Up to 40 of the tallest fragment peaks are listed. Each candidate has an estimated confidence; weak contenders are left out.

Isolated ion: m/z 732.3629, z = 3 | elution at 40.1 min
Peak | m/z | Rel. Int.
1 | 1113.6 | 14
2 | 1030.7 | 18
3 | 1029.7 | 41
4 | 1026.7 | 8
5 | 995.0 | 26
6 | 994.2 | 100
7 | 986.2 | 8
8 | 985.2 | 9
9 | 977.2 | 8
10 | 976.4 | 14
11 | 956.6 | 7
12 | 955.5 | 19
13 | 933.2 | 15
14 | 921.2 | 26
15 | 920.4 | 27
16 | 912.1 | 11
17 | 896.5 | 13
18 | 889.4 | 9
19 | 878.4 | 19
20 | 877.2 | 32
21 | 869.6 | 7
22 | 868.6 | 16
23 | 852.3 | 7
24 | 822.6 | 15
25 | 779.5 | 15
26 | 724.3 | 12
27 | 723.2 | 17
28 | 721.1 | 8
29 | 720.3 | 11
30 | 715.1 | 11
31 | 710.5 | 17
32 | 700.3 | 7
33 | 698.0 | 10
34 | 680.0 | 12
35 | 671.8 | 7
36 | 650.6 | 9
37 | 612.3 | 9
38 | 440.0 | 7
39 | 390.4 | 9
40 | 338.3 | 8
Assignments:
868.6: y8
955.5: y9 +S
1026.7: y10 +A
1113.6: y11 +S
650.6: y12^2 +E[Carbamidomethyl]
700.3: y13^2 +V
877.2: y17^2
920.4: y18^2 +S
994.2: y19^2 +F
1029.7: y20^2 +A
710.5: b7
896.5: b9 +SV
933.2: b18^2
976.4: b19^2 +S
985.2: y19-H2O^2
338.3: b3-H2O
869.6: y8 isotope
956.6: y9 isotope
Assignment: HAFSPVASVE[Carbamidomethyl]SASGETLHSPK [good, 90%]
Chemical formula: C95H147N27O33
Monoisotopic mass: 2194.0655 Da
Error: +0.6 ppm
Bond coverage: 13 of 20
From protein: Alpha-2-HS-glycoprotein (Ahsg, P29699)
Location: 302-322

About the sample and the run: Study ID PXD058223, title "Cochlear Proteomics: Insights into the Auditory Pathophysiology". Source species: Mus musculus. Sample conditions: strain: BALB/c; material: cochlea. The peptides result from digestion with trypsin. MS instrument: LTQ Orbitrap Velos | fragmentation: CID. MS2 resolution: low (0.5 m/z tolerance).